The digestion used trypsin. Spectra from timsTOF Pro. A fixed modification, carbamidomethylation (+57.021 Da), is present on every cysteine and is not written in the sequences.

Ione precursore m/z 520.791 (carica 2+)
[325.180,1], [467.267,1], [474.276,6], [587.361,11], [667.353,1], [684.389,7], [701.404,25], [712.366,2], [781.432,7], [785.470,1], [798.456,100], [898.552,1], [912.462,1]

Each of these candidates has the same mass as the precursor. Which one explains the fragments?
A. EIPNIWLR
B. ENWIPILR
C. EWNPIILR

Choice A (EIPNIWLR). Per candidate, the matched b and y ions number 4 for A, 0 for B and 0 for C.

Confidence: firm, 99%
Fragment annotation: 474.28 y3+, 587.36 y4+, 701.40 y5+, 798.46 y6+, 684.39 y5-NH3+, 781.43 y6-NH3+